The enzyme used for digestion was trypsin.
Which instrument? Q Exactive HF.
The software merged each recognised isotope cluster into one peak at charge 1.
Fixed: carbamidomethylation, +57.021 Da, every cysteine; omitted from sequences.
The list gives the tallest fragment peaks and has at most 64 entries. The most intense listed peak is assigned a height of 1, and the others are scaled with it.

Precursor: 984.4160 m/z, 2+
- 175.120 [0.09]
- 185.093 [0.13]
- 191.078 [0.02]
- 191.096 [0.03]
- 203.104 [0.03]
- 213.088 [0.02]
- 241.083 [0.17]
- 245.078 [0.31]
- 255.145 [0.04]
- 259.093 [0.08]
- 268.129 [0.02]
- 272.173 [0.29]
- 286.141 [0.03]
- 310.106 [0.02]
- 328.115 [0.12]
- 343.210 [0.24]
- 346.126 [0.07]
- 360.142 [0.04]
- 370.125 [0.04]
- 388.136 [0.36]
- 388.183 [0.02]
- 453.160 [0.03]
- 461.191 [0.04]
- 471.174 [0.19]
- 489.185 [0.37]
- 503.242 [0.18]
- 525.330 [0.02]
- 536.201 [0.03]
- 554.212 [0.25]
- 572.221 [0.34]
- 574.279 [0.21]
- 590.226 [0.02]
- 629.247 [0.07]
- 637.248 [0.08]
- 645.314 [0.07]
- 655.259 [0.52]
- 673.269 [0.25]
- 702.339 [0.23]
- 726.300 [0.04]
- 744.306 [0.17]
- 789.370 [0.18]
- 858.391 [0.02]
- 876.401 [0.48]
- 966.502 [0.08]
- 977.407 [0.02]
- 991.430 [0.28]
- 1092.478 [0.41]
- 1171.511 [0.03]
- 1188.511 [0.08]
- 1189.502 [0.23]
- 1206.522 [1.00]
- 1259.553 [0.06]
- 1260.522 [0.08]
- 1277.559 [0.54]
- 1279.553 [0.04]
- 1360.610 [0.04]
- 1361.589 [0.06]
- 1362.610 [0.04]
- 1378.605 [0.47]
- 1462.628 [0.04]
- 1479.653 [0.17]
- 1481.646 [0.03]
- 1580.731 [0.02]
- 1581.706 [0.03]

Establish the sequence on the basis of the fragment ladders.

Precursor record: m/z 984.4160 | charge 2+ | neutral mass 1966.817 Da.

Take water plus a proton (19.018) as the start and read the y series from the C-terminus:
y1 175.120: +156.102 = R
y2 272.173: +97.053 = P
y3 343.210: +71.037 = A
y4 503.242: +160.032 = C(+57.02)
y5 574.279: +71.037 = A
y6 645.314: +71.035 = A
y7 702.339: +57.025 = G
y8 789.370: +87.031 = S
y9 876.401: +87.031 = S
y10 991.430: +115.029 = D
y11 1092.478: +101.048 = T
y12 1206.522: +114.044 = N
y13 1277.559: +71.037 = A
y14 1378.605: +101.046 = T
y15 1479.653: +101.048 = T
What is left from the last y ion to MH+: 488.17 = a stretch of undetermined residues

b series (read from the N-terminus; start 1.007, a proton):
b2 259.093: +258.086 = a mass that would fit E + E
b3 388.136: +129.043 = E
b4 489.185: +101.049 = T
b? 977.407: +488.222 = a stretch of undetermined residues

These singly charged ions give only part of the sequence: {258.086}ETTTANTDSSGAACAPR.

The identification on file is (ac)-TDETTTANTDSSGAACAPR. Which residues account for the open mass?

258.086 = (ac)-TD (calculated 258.085)
Its calculated mass is 1966.817 Da, and the precursor gives 1966.817.

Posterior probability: 99%
Interpreted peaks: 175.120 = y1, 272.173 = y2, 343.210 = y3, 503.242 = y4, 574.279 = y5, 645.314 = y6, 702.339 = y7, 789.370 = y8, 876.401 = y9, 991.430 = y10, 1092.478 = y11, 1206.522 = y12, 1277.559 = y13, 1378.605 = y14, 1479.653 = y15, 259.093 = b2, 388.136 = b3, 489.185 = b4, 977.407 = b9, 255.145 = y2-NH3, 858.391 = y9-H2O, 1188.511 = y12-H2O, 1189.502 = y12-NH3, 1259.553 = y13-H2O, 1260.522 = y13-NH3, 1361.589 = y14-NH3, 1462.628 = y15-NH3, 241.083 = b2-H2O, 370.125 = b3-H2O, 471.174 = b4-H2O, 572.221 = b5-H2O, 673.269 = b6-H2O, 744.306 = b7-H2O, 360.142 = a3, 461.191 = a4, 185.093 = TT-H2O internal, 203.104 = TT internal, 245.078 = DE internal, 328.115 = DET-H2O internal, 346.126 = DET internal, 388.183 = TTAN internal